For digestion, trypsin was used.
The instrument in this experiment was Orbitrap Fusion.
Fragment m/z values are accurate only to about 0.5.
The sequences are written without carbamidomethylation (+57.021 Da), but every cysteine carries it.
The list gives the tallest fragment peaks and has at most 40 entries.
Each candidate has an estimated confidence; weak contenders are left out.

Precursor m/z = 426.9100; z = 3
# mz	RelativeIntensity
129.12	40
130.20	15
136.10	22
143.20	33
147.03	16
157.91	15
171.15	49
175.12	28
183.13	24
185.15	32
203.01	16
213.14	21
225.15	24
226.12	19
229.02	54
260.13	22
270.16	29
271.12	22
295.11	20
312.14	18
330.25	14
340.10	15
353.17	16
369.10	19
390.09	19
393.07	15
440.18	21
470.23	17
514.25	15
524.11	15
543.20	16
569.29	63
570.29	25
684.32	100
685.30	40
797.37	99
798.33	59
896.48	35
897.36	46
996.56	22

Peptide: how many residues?
Residue count: 11.

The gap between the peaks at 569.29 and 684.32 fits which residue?
The residue matching the gap of 115.03 is aspartate (D), residue mass 115.03.

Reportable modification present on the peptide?
Negative.

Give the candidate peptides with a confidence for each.
LGLVVIDEQHR [near certain, 99%]

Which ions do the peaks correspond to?
a2 = 143.20 | b2 = 171.15 | y1 = 175.12 | y5^3 = 229.02 | y2-17 = 295.11 | y2 = 312.14 | y3 = 440.18 | y4 = 569.29 | y4 isotope = 570.29 | y5 = 684.32 | y5 isotope = 685.30 | y6 = 797.37 | y6 isotope = 798.33 | y7 = 896.48

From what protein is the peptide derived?
ATP-dependent DNA helicase RecG (Tery_1158, Q116Q5), residues 524 to 534.